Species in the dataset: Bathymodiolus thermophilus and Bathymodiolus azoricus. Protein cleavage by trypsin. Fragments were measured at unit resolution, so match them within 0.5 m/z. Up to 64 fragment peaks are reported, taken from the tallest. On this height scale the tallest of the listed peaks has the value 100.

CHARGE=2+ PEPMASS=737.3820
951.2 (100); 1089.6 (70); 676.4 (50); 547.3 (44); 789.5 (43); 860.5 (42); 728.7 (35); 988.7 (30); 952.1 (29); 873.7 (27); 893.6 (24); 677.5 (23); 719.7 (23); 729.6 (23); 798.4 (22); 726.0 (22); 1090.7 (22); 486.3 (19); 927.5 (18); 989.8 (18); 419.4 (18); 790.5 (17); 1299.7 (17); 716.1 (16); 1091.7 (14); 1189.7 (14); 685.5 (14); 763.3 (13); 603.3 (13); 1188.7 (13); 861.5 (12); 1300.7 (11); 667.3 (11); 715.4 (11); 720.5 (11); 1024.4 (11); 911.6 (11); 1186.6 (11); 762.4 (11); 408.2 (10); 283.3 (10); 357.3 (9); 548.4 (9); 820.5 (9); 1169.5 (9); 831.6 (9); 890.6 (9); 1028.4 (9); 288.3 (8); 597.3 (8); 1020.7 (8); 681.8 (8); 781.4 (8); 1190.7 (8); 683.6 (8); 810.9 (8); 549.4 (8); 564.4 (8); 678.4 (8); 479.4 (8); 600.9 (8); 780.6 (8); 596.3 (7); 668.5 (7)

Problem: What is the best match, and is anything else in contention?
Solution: {"GPMVTQALEQMLR": 0.99}

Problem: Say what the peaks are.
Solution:
y2: 288.3
a4: 357.3
y3: 419.4
b5: 486.3
y4: 547.3
y4 M+1: 548.4
b6-18: 596.3
b6-17: 597.3
b7-18: 667.3
y5: 676.4
y5 M+1: 677.5
b7: 685.5
precursor-18(2+): 728.7
b8-18: 780.6
b8-17: 781.4
y6: 789.5
y6 M+1: 790.5
b8: 798.4
y7: 860.5
y7 M+1: 861.5
b9: 927.5
y8: 988.7
y8 M+1: 989.8
y9: 1089.6
y9 M+1: 1090.7
b11-17: 1169.5
b11: 1186.6
y10: 1188.7
b12: 1299.7
b12 M+1: 1300.7

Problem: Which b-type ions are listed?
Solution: b5, b7, b8, b9, b11 and b12.

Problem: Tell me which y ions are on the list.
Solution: y2, y3, y4, y5, y6, y7, y8, y9 and y10.

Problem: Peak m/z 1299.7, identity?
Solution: The signal at m/z 1299.7 is annotated b12: the first 12 residues (GPMVTQALEQML), charge 1+.

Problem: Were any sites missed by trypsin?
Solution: No, none.